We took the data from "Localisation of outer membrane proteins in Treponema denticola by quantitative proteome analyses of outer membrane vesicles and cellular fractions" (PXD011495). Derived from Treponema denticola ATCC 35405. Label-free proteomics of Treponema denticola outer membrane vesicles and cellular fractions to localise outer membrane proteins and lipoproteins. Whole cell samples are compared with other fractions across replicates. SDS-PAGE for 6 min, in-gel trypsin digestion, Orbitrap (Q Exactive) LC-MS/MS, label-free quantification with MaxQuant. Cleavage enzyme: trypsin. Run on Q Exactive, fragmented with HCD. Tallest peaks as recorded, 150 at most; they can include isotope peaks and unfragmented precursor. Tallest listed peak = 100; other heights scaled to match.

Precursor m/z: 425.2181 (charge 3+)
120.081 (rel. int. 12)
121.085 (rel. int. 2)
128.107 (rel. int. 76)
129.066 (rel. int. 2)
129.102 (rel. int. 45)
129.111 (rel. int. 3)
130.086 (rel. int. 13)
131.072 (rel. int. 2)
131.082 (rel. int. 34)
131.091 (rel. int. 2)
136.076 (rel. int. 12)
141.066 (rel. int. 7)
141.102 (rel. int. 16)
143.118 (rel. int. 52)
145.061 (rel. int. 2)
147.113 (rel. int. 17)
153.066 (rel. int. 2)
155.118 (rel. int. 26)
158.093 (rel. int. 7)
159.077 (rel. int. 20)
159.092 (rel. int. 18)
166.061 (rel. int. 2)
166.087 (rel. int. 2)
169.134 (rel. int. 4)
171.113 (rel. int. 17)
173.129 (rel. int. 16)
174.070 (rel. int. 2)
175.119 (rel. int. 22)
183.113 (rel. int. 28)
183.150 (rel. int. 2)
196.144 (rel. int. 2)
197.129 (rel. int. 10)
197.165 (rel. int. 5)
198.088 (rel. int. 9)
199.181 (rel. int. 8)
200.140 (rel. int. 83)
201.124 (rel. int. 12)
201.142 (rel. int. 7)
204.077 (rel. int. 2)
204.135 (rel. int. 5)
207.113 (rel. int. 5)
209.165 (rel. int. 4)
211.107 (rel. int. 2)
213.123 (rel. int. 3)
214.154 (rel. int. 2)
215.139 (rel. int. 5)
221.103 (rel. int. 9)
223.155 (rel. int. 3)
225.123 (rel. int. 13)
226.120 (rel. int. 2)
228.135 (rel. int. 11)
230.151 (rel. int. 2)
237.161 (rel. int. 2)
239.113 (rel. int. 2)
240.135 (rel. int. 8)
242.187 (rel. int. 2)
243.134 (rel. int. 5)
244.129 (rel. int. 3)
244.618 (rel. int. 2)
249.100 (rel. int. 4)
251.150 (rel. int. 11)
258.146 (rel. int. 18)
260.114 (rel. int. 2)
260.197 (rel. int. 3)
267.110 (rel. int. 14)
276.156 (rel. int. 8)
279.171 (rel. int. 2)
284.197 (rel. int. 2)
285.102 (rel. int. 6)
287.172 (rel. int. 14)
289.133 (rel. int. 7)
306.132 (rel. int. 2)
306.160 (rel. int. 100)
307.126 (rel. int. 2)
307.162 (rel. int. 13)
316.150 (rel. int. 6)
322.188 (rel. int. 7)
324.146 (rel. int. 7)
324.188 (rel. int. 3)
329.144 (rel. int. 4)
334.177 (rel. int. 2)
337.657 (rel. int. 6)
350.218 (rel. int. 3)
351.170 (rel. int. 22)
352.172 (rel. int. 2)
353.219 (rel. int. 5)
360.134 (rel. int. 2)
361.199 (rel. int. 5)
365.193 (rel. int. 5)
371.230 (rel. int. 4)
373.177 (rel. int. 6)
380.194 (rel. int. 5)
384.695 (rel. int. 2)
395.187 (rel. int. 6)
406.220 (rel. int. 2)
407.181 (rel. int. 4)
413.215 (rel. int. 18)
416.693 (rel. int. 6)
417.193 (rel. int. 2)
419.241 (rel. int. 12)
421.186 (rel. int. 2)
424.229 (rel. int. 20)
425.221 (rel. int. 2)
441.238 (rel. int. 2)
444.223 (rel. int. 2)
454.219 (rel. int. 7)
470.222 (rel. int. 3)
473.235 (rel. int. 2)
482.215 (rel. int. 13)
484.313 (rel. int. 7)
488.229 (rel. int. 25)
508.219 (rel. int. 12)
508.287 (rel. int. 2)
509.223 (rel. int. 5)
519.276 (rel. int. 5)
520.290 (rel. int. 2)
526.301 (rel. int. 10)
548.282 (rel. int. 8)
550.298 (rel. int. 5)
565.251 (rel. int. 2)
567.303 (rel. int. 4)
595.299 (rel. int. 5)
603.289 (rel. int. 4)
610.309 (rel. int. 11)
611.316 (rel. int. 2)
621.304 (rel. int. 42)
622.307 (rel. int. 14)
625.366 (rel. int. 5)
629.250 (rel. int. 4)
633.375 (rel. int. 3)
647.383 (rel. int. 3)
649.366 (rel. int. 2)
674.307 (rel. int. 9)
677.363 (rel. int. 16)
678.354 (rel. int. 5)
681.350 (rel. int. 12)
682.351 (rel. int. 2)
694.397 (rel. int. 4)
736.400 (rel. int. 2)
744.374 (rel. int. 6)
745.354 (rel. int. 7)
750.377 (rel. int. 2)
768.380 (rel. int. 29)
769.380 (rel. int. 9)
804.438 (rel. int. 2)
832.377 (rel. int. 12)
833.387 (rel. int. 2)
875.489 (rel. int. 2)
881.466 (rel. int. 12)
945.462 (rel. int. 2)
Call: ASGILSAWHM[+15.9949]GK (confidence 99%)
Modifications: oxidation on M10
Theoretical neutral mass: 1272.6285 Da
Explained intensity: 28%
Cleavages seen: 9 of 11
From protein: Glycine reductase complex protein GrdC (grdC, Q73R51)
Position in protein: 194-205
Protein's organism: Treponema denticola
Precursor neutral mass: 1272.632 Da
Stretches of unproven order: A1-S2, G3-I4
Identified fragments: 129.102 (y1-18); 130.086 (y1-17); 131.082 (a2); 131.091 (y1-17 isotope); 141.066 (b2-18); 147.113 (y1); 159.077 (b2); 159.092 (imm(W)); 198.088 (b3-18); 204.135 (y2); 244.618 (y4^2); 287.172 (y3-64); 329.144 (y5-17^2); 337.657 (y5^2); 351.170 (y3); 352.172 (y3 isotope); 373.177 (y6^2); 384.695 (y7-64^2); 416.693 (y7^2); 417.193 (y7^2 isotope); 424.229 (y4-64); 441.238 (y8-64^2); 470.222 (y4-18); 473.235 (y8^2); 488.229 (y4); 610.309 (y5-64); 611.316 (y5-64 isotope); 674.307 (y5); 681.350 (y6-64); 682.351 (y6-64 isotope); 768.380 (y7-64); 769.380 (y7-64 isotope); 832.377 (y7); 833.387 (y7 isotope); 881.466 (y8-64); 945.462 (y8)